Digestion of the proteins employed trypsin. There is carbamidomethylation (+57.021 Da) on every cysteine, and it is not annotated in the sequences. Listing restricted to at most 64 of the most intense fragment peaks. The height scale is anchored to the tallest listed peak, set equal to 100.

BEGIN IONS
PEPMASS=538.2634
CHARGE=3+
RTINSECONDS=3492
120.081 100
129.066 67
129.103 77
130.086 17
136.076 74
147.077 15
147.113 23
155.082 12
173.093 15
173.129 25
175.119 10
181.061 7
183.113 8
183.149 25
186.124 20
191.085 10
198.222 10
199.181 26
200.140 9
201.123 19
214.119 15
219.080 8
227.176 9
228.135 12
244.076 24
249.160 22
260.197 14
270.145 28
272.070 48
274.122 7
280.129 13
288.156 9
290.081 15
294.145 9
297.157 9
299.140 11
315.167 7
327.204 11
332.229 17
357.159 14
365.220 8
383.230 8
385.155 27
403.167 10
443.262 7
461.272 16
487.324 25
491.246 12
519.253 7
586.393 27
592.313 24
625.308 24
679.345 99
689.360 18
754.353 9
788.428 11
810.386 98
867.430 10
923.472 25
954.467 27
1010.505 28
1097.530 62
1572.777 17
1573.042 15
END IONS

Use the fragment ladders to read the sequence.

Precursor m/z = 538.2634, charge = 3+, neutral mass = 1611.768 Da.

y-ion ladder, read starting at the C-terminus, from H2O plus a proton (19.018):
y1 147.113: +128.095 = K
y3 332.229: +185.116 = a gap consistent with G + K
y4 461.272: +129.043 = E
y5 592.313: +131.041 = M
y6 679.345: +87.032 = S
y7 810.386: +131.041 = M
y8 923.472: +113.086 = L/I
y9 1010.505: +87.033 = S
y10 1097.530: +87.025 = S
Last y -> MH+ (whole peptide): 515.25 = a stretch of undetermined residues

b-ion ladder, read starting at the N-terminus, from a single proton (1.007):
b2 290.081: +289.074 = a gap consistent with C(+57.02) + E
b3 403.167: +113.086 = L/I

Across the two ladders, b 403.167 to the complement of y 1097.530: 113.09 = L/I

Putting the steps together: <gap 289.074>LLSSLMSME<gap 185.116>K. This is not a full sequence. Each L may be isoleucine.

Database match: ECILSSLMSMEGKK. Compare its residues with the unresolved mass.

- EC[Carbamidomethyl]: calculated 289.073, observed 289.074
- GK: calculated 185.116, observed 185.116
Calculated mass 1611.767 Da; observed 1611.768 Da.

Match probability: 99%
Explained peaks: 679.345 (y6) | 810.386 (y7) | 129.103 (y1-18) | 1097.530 (y10) | 272.070 (b2-18) | 1010.505 (y9) | 270.145 (internal LSS-18) | 385.155 (b3-18) | 923.472 (y8) | 592.313 (y5) | 147.113 (y1) | 332.229 (y3) | 130.086 (y1-17) | 461.272 (y4) | 290.081 (b2) | 403.167 (b3) | 297.157 (internal EGK-18) | 288.156 (internal LSS) | 443.262 (y4-18) | 315.167 (internal EGK)